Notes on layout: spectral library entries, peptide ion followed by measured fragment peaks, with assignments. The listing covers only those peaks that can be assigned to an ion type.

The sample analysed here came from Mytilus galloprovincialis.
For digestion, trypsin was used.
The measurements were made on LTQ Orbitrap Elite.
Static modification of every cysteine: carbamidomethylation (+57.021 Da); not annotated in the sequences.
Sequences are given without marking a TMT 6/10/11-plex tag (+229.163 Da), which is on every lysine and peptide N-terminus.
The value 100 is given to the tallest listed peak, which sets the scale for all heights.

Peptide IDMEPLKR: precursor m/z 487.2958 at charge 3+
102.055 ... 11 (E immonium); 104.053 ... 12 (M immonium);
112.087 ... 5 (R-NH3 immonium); 158.092 ... 7 (y1-NH3);
175.119 ... 51 (y1); 230.171 ... 88 (tag ion);
315.260 ... 11 (a1); 343.255 ... 14 (b1);
458.282 ... 100 (b2); 515.352 ... 22 (y2-NH3);
561.328 ... 11 (a3); 568.402 ... 6 (internal-PLK);
589.322 ... 39 (b3); 628.435 ... 17 (y3-NH3);
690.371 ... 22 (a4); 718.366 ... 50 (b4);
725.489 ... 34 (y4-NH3); 742.516 ... 57 (y4);
815.418 ... 5 (b5); 928.506 ... 6 (b6);
1117.624 ... 20 (y7)
Assignment confidence: 99%

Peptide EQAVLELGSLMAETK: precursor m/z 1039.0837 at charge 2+
230.170 ... 100 (tag ion); 299.171 ... 4 (internal-QAV);
331.217 ... 24 (a1); 359.211 ... 29 (b1);
376.275 ... 15 (y1); 459.274 ... 7 (a2);
477.321 ... 25 (y2); 487.270 ... 57 (b2);
530.312 ... 31 (a3); 558.307 ... 60 (b3);
606.363 ... 12 (y3); 629.381 ... 18 (a4);
657.375 ... 65 (b4); 677.401 ... 11 (y4);
770.457 ... 31 (b5); 808.443 ... 16 (y5);
899.500 ... 45 (b6); 1012.581 ... 8 (b7);
1065.571 ... 11 (y8); 1156.635 ... 16 (b9);
1178.659 ... 12 (y9)
Assignment confidence: 99%

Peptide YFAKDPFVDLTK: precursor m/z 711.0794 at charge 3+
120.080 ... 10 (F immonium); 136.075 ... 11 (Y immonium);
230.169 ... 100 (tag ion); 365.237 ... 9 (a1);
376.273 ... 17 (y1); 393.230 ... 11 (b1);
477.321 ... 11 (y2); 542.311 ... 11 (b5 2+);
590.403 ... 20 (y3); 611.331 ... 5 (b3);
705.430 ... 9 (y4); 771.417 ... 4 (b9 2+);
804.497 ... 6 (y5); 1048.614 ... 26 (y7);
1083.610 ... 10 (b5); 1163.634 ... 4 (y8)
Assignment confidence: 99%

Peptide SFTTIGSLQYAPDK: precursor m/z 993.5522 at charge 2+
120.081 ... 3 (F immonium); 136.076 ... 6 (Y immonium);
230.170 ... 100 (tag ion); 242.150 ... 6 (internal-LQ);
289.208 ... 15 (a1); 317.202 ... 40 (b1);
332.160 ... 3 (internal-YAP); 363.166 ... 3 (internal-QYA);
376.276 ... 59 (y1); 386.204 ... 3 (internal-GSLQ);
436.276 ... 18 (a2); 464.271 ... 26 (b2);
474.277 ... 3 (y2-NH3); 491.302 ... 6 (y2);
537.324 ... 13 (a3); 547.309 ... 6 (b3-H2O);
565.319 ... 37 (b3); 588.356 ... 80 (y3);
638.371 ... 19 (a4); 648.356 ... 15 (b4-H2O);
659.393 ... 31 (y4); 666.366 ... 56 (b4);
751.456 ... 13 (a5); 761.439 ... 8 (b5-H2O);
779.450 ... 23 (b5); 822.456 ... 9 (y5);
836.473 ... 24 (b6); 895.509 ... 12 (a7);
905.493 ... 12 (b7-H2O); 923.504 ... 37 (b7);
933.492 ... 6 (y6-NH3); 950.515 ... 6 (y6);
1008.595 ... 7 (a8); 1018.580 ... 4 (b8-H2O);
1036.591 ... 13 (b8); 1164.648 ... 21 (b9);
1207.653 ... 6 (y9); 1327.700 ... 5 (b10);
1398.736 ... 3 (b11)
Assignment confidence: 99%

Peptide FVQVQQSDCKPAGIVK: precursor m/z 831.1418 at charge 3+
226.116 ... 4 (internal-PAG); 230.169 ... 100 (tag ion);
339.200 ... 4 (internal-PAGI); 349.241 ... 15 (a1);
376.273 ... 17 (y1); 377.235 ... 27 (b1);
448.307 ... 6 (a2); 475.341 ... 4 (y2);
476.303 ... 13 (b2); 576.364 ... 4 (a3);
604.361 ... 28 (b3); 645.442 ... 9 (y4);
665.909 ... 6 (y8 2+); 675.429 ... 5 (a4);
703.430 ... 21 (b4); 813.533 ... 27 (y6);
1144.564 ... 3 (b8-NH3); 1161.589 ... 11 (b8);
1170.785 ... 4 (y7)
Assignment confidence: 99%